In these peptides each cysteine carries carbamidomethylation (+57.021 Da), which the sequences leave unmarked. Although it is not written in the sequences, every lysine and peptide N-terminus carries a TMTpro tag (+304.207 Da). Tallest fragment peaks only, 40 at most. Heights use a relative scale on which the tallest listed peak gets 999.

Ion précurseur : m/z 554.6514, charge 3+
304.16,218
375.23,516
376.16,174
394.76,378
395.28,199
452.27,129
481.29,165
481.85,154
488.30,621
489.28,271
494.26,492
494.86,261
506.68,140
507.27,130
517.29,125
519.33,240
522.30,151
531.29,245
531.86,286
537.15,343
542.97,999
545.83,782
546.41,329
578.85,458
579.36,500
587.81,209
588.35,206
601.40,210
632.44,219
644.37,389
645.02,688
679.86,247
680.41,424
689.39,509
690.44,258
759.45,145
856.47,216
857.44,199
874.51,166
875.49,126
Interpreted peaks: 304.16 (y2 +ER), 375.23 (y3 +A), 488.30 (y4 +L), 601.40 (y5 +L), 759.45 (y7 +GT), 874.51 (y8 +D), 519.33 (b2 +DV), 632.44 (b3 +L), 689.39 (b4 +G), 452.27 (b6²⁺ +VD), 531.29 (b8²⁺ +GT), 587.81 (b9²⁺ +L), 644.37 (b10²⁺ +L), 679.86 (b11²⁺ +A), 856.47 (y8-H2O), 522.30 (b8-H2O²⁺), 578.85 (b9-H2O²⁺), 376.16 (y3+i), 489.28 (y4+i), 690.44 (b4+i)
Top hit: DVLGVDGTLLAER - 0.99
Modifications: only the fixed ones
Molecular formula: C66[13C]7H125N17[15N]2O24
Calculated monoisotopic mass: 1660.9320 Da
Error: +0.2 ppm
Matched intensity: 45%
Backbone bonds with an ion: 9 of 12
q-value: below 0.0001
Protein match: C-terminal domain of CinA-like protein, YdeJ (KY5_5882, A0A291QGG9)
Protein's organism: Streptomyces formicae
Order not fixed by the main ion series: D1-V2, G7-T8, E12-R13

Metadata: Taxonomy: Streptomyces formicae. Conditions of this sample: material: whole-cell biomass; medium: SFM agar; time: 5 days growth. The digest was prepared with trypsin. Which instrument and fragmentation? Orbitrap Eclipse and CID. The fragment scans are low resolution (about ±0.5 m/z).